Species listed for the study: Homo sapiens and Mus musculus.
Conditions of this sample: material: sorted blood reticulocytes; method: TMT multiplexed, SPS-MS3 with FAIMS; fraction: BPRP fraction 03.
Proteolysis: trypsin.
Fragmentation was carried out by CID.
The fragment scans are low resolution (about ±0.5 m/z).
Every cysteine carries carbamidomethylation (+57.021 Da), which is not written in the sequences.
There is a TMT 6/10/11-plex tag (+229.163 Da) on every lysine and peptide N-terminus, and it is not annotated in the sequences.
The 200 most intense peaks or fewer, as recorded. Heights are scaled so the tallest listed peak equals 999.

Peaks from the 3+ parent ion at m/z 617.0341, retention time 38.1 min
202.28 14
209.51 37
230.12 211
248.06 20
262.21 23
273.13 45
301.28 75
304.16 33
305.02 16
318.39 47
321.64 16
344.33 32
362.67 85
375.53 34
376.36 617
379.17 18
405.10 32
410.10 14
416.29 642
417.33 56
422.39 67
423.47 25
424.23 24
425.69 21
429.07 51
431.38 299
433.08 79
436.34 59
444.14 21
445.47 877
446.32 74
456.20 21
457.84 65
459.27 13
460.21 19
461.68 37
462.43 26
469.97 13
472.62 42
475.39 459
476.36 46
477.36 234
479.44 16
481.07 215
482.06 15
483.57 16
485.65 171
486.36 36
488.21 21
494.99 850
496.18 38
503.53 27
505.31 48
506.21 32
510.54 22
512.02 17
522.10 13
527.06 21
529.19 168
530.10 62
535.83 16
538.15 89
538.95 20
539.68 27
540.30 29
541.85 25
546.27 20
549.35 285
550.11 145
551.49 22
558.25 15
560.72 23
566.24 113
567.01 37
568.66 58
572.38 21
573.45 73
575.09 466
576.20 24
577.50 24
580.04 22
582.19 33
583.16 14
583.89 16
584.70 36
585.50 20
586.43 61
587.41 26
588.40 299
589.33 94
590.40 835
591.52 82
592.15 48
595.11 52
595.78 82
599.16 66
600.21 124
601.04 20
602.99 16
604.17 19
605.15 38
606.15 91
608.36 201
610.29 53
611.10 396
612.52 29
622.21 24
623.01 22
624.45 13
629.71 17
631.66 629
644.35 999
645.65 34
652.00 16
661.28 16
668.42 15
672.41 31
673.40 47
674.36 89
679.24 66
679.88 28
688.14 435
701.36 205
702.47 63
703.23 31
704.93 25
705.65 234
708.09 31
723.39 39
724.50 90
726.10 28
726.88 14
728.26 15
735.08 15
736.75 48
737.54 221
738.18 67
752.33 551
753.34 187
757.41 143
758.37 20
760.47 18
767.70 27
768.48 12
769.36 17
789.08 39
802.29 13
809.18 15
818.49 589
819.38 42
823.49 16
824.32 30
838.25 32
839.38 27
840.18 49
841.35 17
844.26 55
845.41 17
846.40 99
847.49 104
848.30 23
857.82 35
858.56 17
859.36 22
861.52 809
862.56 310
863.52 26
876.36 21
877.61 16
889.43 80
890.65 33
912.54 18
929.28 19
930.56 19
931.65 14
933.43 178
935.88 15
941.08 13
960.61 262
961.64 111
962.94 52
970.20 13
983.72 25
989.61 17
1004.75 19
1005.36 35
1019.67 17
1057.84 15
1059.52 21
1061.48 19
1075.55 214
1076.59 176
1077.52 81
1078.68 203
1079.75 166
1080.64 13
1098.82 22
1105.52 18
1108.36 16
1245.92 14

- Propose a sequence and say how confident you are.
  SIQGHHVCLLVK 0.98

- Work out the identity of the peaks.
  445.47 b6^2; 494.99 b7^2; 861.52 y5; 631.66 b9^2; 376.36 y1; 752.33 b5; 575.09 b8^2; 475.39 y2; 688.14 b10^2; 611.10 p-H2O^3; 862.56 y5+i; 588.40 y3; 431.38 y5^2 or y9^3; 549.35 y7^2; 960.61 y6; 737.54 b11^2; 481.07 y6^2; 701.36 y4 or y10-H2O^2; 753.34 b5+i; 566.24 b8-NH3^2 or b8-H2O^2; 961.64 y6+i; 589.33 y3+i; 889.43 b6; 476.36 y2+i

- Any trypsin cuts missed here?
  No missed cleavages.

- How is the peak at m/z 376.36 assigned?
  Assignment for m/z 376.36: y1, i.e. the last residue (K), charge 1+.